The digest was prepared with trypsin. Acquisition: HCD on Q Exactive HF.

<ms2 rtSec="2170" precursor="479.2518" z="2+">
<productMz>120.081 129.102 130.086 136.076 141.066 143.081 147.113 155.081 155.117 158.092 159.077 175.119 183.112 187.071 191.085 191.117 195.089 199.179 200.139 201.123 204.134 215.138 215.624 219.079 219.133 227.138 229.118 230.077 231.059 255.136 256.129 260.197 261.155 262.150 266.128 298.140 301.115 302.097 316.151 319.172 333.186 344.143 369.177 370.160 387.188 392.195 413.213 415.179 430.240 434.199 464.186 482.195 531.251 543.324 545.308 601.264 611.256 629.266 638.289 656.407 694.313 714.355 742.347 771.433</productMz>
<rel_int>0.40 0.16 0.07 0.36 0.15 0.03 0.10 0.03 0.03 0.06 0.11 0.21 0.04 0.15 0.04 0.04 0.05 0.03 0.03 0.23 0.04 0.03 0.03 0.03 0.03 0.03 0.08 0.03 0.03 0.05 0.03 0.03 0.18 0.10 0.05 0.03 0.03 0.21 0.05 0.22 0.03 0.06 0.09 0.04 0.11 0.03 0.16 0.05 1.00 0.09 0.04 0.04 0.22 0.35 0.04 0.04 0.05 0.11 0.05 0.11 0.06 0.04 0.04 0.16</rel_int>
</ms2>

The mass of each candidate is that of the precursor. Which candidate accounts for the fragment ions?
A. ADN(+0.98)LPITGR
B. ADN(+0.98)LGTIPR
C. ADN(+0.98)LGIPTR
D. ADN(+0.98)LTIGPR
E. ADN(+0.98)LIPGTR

ADN(+0.98)LIPGTR (E). Match counts for b and y ions: 8 for A, 7 for B, 7 for C, 7 for D and 10 for E.

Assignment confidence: almost certain
Annotation:
158.092,y1-NH3
159.077,a2
175.119,y1
187.071,b2
215.624,y4++
256.129,internal PGT
302.097,b3
333.186,y3
344.143,internal DN(+0.98)L
387.188,a4
413.213,y4-NH3
415.179,b4
430.240,y4
543.324,y5
656.407,y6
771.433,y7